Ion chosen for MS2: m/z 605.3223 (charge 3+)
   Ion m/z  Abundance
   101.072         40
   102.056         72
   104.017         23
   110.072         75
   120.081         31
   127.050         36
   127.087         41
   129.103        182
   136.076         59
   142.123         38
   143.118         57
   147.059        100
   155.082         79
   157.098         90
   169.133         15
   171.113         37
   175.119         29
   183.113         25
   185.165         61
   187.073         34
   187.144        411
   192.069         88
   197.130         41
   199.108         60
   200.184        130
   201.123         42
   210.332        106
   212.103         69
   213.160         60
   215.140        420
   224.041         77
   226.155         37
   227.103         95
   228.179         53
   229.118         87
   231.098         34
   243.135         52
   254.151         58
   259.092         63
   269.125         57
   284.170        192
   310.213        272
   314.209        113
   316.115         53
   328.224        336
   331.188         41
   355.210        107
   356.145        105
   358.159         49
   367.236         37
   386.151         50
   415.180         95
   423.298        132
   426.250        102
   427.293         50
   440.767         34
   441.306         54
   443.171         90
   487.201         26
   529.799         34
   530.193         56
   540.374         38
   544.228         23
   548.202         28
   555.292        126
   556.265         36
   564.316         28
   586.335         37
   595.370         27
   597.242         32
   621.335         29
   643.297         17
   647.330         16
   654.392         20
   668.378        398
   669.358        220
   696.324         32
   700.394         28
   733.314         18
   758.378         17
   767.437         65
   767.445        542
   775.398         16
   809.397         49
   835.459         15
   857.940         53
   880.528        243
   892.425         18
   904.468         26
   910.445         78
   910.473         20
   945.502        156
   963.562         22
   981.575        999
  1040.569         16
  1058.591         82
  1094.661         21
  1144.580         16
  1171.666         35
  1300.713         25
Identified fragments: nothing assigned
Best match: none found
Precursor neutral mass: 1812.945 Da

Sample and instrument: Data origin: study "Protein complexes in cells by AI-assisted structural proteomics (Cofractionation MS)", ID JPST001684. Species sampled: Bacillus subtilis subsp. subtilis str. 168. Sample conditions: strain: 168. Proteolytic enzyme: trypsin. Analysis was carried out on Q Exactive.